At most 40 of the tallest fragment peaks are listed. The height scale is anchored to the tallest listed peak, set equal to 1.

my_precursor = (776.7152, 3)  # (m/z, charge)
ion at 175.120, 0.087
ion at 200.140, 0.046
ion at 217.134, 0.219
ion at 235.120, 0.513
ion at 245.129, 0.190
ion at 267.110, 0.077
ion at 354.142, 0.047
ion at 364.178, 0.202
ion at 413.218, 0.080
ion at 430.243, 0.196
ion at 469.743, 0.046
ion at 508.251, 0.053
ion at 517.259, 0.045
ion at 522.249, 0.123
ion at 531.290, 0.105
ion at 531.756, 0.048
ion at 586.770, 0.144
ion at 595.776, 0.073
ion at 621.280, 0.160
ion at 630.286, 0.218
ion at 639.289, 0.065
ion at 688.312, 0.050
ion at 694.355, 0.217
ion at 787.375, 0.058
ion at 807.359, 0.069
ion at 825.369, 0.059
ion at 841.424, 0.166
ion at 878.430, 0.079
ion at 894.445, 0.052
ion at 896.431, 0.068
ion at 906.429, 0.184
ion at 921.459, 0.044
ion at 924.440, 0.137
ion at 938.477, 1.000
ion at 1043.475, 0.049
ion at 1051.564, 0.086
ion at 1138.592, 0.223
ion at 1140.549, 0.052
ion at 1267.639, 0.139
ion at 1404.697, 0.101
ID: HPFWEQVHESLPFYTPTGR
P(correct): 70%
Close rivals: HPFWEQVHESIPFYTPTGR 30%
These differ only by I and L, which have the same mass.
Labelled peaks under the best match: 175.120 (y1), 217.134 (int. PF-CO), 235.120 (b2), 245.129 (int. PF), 267.110 (int. HE), 354.142 (int. HES), 364.178 (b3-H2O), 413.218 (y4-NH3), 430.243 (y4), 469.743 (y8^2+), 522.249 (b8-H2O^2+), 531.290 (y5), 586.770 (b9-H2O^2+), 595.776 (b9^2+), 630.286 (b10-H2O^2+), 639.289 (b10^2+), 688.312 (int. PFWEQ), 694.355 (y6), 787.375 (int. PFWEQV), 807.359 (b6-H2O), 825.369 (b6), 841.424 (y7), 906.429 (b7-H2O), 921.459 (y8-NH3), 924.440 (b7), 938.477 (y8), 1051.564 (y9), 1138.592 (y10), 1267.639 (y11), 1404.697 (y12)

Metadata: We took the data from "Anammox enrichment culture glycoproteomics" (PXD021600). Species listed for the study: Candidatus Kuenenia stuttgartensis and Candidatus Brocadia sapporoensis. The study characterises the surface-layer protein glycosylation of anammox bacteria, mainly Ca. Kuenenia stuttgartiensis, using a new untargeted glycoproteomics approach that bins glycan masses from high-resolution shotgun proteomics data. Enrichment culture biomass and a gel-isolated putative surface-layer protein of Ca. Brocadia sapporoensis were analysed. Experimental condition: material: enrichment culture biomass. Cleavage enzyme: trypsin. Instrument used: Q Exactive. Fragmentation used: HCD.